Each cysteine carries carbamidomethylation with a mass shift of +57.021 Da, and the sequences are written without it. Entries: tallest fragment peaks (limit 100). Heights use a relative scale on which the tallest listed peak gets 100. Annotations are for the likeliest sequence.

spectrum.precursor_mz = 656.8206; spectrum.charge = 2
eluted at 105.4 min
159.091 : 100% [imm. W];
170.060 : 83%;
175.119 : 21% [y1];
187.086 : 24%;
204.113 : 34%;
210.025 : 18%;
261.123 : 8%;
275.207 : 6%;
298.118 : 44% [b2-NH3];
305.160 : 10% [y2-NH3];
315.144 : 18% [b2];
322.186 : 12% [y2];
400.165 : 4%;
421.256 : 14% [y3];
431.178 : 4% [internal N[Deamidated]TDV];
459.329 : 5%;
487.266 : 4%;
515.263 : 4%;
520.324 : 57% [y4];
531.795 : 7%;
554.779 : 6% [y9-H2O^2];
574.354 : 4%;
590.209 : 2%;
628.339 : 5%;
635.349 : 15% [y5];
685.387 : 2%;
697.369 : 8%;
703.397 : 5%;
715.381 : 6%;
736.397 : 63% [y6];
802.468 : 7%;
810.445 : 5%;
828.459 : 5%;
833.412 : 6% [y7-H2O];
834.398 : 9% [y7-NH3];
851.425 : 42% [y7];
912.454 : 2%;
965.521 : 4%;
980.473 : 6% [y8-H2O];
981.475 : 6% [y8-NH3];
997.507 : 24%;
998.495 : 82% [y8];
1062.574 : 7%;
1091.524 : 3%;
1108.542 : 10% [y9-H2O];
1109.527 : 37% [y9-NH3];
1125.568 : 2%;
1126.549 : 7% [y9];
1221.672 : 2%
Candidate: WQFN[Deamidated]TDVVFR (99%)
Mass error: +1.4 ppm
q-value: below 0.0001
Protein: Biotinidase (LOC106570600, A0A1S3M651)
Species: Salmo salar
Measured neutral mass: 1311.627 Da

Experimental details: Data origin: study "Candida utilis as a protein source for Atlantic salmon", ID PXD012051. In terms of species, the sample is from Salmo salar. Conditions of this sample: material: blood plasma. Peptides were generated by digestion with trypsin. The instrument was Q Exactive.